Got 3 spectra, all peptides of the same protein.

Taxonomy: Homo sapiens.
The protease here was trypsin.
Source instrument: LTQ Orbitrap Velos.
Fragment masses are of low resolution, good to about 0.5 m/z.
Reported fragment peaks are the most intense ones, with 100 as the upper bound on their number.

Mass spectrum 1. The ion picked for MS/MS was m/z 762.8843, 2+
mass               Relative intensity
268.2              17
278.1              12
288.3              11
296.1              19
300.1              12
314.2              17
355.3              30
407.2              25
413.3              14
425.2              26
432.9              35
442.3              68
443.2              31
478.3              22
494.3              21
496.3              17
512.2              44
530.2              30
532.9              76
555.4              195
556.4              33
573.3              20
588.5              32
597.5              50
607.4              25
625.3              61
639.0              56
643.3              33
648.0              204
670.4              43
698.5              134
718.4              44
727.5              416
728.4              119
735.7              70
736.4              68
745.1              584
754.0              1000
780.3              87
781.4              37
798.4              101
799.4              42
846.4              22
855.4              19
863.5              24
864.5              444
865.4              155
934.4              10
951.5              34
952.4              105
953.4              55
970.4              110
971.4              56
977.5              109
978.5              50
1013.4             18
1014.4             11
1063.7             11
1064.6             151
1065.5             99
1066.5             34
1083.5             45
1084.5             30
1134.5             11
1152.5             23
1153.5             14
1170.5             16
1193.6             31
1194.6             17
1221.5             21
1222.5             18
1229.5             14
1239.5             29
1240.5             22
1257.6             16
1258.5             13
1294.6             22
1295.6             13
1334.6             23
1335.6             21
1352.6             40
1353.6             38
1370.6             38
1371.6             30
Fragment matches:
y2: 268.2
y3: 355.3
y4: 442.3
y5: 555.4
y6: 670.4
y7: 727.5
y8: 864.5
y8++: 432.9
y9: 977.5
y10: 1064.6
y10++: 532.9
y11: 1193.6
y11++: 597.5
y12: 1294.6
y12++: 648.0
y13++: 698.5
b7: 798.4
b8: 855.4
b9: 970.4
b10: 1083.5
b11: 1170.5
b12: 1257.6
b13: 1370.6
y4-NH3: 425.2
y8-H2O: 846.4
b3-H2O: 314.2
b5-H2O: 530.2
b6-H2O: 643.3
b7-H2O: 780.3
b9-H2O: 952.4
b11-H2O: 1152.5
b12-H2O: 1239.5
b13-H2O: 1352.6
precursor-H2O++: 754.0
y5 13C: 556.4
y7 13C: 728.4
b7-H2O 13C: 781.4
b7 13C: 799.4
y8 13C: 865.4
b9-H2O 13C: 953.4
b9 13C: 971.4
y9 13C: 978.5
y10 13C: 1065.5
b10 13C: 1084.5
b11-H2O 13C: 1153.5
y11 13C: 1194.6
b12-H2O 13C: 1240.5
b12 13C: 1258.5
y12 13C: 1295.6
b13-H2O 13C: 1353.6
b13 13C: 1371.6
Possible peptides:
* ETTESLHGDISSLK[Label:13C(6)15N(2)], secure, 99%

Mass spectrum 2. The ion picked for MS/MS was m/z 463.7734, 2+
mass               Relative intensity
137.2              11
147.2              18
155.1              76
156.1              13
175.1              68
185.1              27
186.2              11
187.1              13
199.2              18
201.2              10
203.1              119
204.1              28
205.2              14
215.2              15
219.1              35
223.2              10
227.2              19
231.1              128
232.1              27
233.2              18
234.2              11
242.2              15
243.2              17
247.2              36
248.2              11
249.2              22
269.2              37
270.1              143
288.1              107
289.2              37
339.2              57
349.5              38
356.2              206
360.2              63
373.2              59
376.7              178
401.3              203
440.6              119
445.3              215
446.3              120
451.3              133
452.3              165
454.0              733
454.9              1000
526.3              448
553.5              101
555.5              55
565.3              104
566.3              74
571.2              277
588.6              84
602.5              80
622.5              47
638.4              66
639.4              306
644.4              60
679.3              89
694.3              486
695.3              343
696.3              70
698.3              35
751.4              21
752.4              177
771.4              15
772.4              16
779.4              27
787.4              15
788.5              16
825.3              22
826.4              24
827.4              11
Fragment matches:
y1: 155.1
y2: 269.2
y3: 356.2
y5: 526.3
y6: 639.4
y7: 752.4
y7++: 376.7
b2: 175.1
b3: 288.1
b4: 401.3
b6: 571.2
y3-NH3: 339.2
b3-H2O: 270.1
a4: 373.2
precursor-H2O++: 454.9
Possible peptides:
* SSLLAVSNK[Label:13C(6)15N(2)], secure, 99%

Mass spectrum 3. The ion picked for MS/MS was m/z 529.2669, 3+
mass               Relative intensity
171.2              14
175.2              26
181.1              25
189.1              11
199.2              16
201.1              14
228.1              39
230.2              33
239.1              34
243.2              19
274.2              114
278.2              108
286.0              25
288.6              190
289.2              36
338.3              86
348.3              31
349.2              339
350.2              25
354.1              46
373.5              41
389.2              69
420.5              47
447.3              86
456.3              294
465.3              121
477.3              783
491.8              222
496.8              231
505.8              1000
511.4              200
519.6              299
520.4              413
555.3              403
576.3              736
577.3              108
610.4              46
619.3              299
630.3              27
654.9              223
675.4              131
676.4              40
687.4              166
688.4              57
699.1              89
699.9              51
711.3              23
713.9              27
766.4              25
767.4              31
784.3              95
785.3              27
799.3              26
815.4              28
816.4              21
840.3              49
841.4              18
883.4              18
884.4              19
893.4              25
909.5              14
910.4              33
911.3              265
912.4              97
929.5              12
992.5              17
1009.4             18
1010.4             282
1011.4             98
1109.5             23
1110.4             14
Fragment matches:
y1: 181.1
y2: 278.2
y3: 349.2
y4: 477.3
y4++: 239.1
y5: 576.3
y5++: 288.6
y6: 675.4
y6++: 338.3
y12++: 699.1
b2: 189.1
b6: 711.3
b7: 840.3
b8: 911.3
b8++: 456.3
b9: 1010.4
b9++: 505.8
b10: 1109.5
b10++: 555.3
b12++: 654.9
b8-H2O: 893.4
b8-H2O++: 447.3
b9-H2O++: 496.8
y11++ or b11++: 619.3
y3 13C: 350.2
y5 13C: 577.3
y6 13C: 676.4
b7 13C: 841.4
b8 13C: 912.4
b9 13C: 1011.4
b10 13C: 1110.4
Possible peptides:
* TSC[Carbamidomethyl]K[Label:2H(4)]DDEAVVQAPR[Label:13C(6)], secure, 99%

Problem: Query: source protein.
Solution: Nuclear pore complex protein Nup214 (NUP214, P35658).